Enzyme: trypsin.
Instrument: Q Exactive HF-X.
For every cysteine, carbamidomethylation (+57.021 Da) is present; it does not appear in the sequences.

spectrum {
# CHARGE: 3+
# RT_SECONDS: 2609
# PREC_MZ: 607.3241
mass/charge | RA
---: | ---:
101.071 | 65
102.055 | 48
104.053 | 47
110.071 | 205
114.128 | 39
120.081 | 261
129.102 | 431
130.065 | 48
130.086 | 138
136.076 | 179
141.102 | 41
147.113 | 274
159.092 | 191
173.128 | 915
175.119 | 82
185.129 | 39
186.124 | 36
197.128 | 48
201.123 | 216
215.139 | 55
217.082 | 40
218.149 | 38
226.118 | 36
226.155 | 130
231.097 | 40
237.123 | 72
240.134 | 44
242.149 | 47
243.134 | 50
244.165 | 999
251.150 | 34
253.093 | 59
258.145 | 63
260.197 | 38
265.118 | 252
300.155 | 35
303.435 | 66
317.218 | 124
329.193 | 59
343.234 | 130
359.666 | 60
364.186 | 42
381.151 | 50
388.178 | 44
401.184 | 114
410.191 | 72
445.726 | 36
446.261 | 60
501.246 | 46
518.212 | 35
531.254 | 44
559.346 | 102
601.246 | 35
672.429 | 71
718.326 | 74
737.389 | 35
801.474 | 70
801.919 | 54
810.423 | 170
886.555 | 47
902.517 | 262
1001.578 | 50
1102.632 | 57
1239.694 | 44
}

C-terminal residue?
The residue is lysine (K).

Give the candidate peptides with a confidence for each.
* SLGAHDHTVTEILEGLK (very high)

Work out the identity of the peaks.
102.06 imm(E)
110.07 imm(H)
129.10 y1-H2O
130.09 y1-NH3
147.11 y1
173.13 a2
201.12 b2
215.14 internal EI-CO
231.10 internal TE
240.13 b3-H2O
242.15 internal LGA
243.13 internal EI
253.09 internal HD
258.15 b3
260.20 y2
300.16 internal LEG
317.22 y3
359.67 b7^2+
381.15 internal GAHD
401.18 b8-H2O^2+
410.19 b8^2+
446.26 y4
501.25 b10-H2O^2+
559.35 y5
672.43 y6
718.33 b7
737.39 y13-H2O^2+
801.47 y7
810.42 y15^2+
902.52 y8
1102.63 y10
1239.69 y11

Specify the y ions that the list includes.
y1, y2, y3, y4, y5, y6, y7, y8, y10, y11 and y15.

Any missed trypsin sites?
No missed sites.

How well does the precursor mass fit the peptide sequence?
By calculation the m/z is 607.3231, which means an error of +1.6 ppm.

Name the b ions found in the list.
b2, b3, b7 and b8.